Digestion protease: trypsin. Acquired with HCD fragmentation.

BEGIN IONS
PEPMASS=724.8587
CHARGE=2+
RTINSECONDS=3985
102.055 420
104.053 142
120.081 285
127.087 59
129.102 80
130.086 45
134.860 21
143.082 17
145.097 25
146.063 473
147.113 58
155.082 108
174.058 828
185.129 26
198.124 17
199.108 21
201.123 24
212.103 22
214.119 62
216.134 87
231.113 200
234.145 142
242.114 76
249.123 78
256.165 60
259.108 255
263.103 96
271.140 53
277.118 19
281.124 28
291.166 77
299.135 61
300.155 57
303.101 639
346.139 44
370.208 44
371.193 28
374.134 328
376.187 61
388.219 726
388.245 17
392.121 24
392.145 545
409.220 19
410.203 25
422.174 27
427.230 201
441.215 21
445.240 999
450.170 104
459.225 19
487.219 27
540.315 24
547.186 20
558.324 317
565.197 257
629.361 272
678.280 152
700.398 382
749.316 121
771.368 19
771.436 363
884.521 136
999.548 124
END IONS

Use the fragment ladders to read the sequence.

Precursor (2+) at m/z 724.8587: neutral mass 1447.703 Da.

The y series goes from the C-terminus, and its starting value is water plus a proton (19.018):
y1 147.113: +128.095 = K
y2 234.145: +87.032 = S
y3 291.166: +57.021 = G
y4 388.219: +97.053 = P
y5 445.240: +57.021 = G
y6 558.324: +113.084 = L/I
y7 629.361: +71.037 = A
y8 700.398: +71.037 = A
y9 771.436: +71.038 = A
y10 884.521: +113.085 = L/I
y11 999.548: +115.027 = D
Delta mass, final y ion to intact peptide (MH+): 449.16 = a gap of unknown composition

Start at 1.007 (a proton) and follow the b series from the N-terminus:
b1 174.058: +173.051 = M with the terminal +42.01
b2 303.101: +129.043 = E
b3 450.170: +147.069 = F
b4 565.197: +115.027 = D
b5 678.280: +113.083 = L/I
b6 749.316: +71.036 = A

We match the spectrum to (+42.01)-MEFDLAAALGPGSK, calculated mass 1447.702 Da. Caveat: nothing in these steps tells L from I.

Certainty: 99%
Fragment assignments: 102.055 Imm-E, 104.053 Imm-M, 120.081 Imm-F, 127.087 internal-GP-CO, 129.102 y1-H2O, 130.086 y1-NH3, 143.082 internal-AA, 146.063 a1, 147.113 y1, 155.082 internal-GP, 174.058 b1, 185.129 internal-LA, 212.103 internal-GPG, 214.119 internal-AAA, 216.134 y2-H2O, 234.145 y2, 242.114 internal-PGS, 249.123 internal-EF-CO, 256.165 internal-LAA, 259.108 internal-EF-H2O, 263.103 internal-FD, 277.118 internal-EF, 291.166 y3, 299.135 internal-GPGS, 300.155 internal-DLA, 303.101 b2, 370.208 y4-H2O, 371.193 y4-NH3, 374.134 internal-EFD-H2O, 376.187 internal-FDL, 388.219 y4, 392.145 internal-EFD, 422.174 a3, 427.230 y5-H2O, 445.240 y5, 450.170 b3, 540.315 y6-H2O, 547.186 b4-H2O, 558.324 y6, 565.197 b4, 629.361 y7, 678.280 b5, 700.398 y8, 749.316 b6, 771.436 y9, 884.521 y10, 999.548 y11